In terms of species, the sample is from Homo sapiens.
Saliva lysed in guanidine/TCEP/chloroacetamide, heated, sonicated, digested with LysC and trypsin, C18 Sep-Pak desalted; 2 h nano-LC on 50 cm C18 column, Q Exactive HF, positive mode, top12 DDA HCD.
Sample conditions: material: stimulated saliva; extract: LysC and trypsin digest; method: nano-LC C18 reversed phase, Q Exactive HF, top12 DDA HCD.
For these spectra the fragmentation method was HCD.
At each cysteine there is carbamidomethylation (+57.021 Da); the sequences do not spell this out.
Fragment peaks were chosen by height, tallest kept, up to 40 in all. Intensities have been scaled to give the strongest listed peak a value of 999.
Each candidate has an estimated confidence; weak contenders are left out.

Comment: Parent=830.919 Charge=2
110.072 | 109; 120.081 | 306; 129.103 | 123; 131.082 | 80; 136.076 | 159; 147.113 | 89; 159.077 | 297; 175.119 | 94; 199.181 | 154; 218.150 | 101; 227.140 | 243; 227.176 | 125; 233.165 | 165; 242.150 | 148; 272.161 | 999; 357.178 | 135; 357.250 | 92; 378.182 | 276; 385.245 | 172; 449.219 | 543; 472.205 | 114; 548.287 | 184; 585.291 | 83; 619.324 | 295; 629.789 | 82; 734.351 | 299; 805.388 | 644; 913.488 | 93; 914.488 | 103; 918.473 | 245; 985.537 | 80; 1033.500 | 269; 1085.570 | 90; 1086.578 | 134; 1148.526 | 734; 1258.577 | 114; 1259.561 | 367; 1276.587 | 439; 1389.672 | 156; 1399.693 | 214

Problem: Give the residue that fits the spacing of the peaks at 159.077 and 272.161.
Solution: Gap 113.084: leucine or isoleucine (L/I), residue mass 113.084.

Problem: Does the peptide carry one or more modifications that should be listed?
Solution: Yes. What should be reported: deamidation on N7.

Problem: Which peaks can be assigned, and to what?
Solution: 272.16 b3 | 1148.53 y11 | 805.39 y8 | 449.22 y4 | 1276.59 y12 | 1259.56 y12-NH3 | 734.35 y7 | 159.08 b2 | 619.32 y6 | 378.18 y3 | 1033.50 y10 | 918.47 y9 | 548.29 y5 | 385.25 b4 | 1389.67 y13 | 199.18 LL-CO internal | 242.15 LQ internal | 357.18 LQD internal | 227.18 LL internal | 129.10 y1-H2O | 1258.58 y12-H2O | 472.21 LQDN[+0.9840] internal | 218.15 y2 | 357.25 a4 | 147.11 y1 | 629.79 y12-H2O²⁺ | 131.08 a2

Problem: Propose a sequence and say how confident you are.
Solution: SALLQDN[+0.9840]IADAVACAK
Probability correct: 0.99
Competing matches: n/a

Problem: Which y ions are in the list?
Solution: y1, y2, y3, y4, y5, y6, y7, y8, y9, y10, y11, y12 and y13.

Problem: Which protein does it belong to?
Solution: Lysozyme C (LYZ, P61626), residues 100 to 115.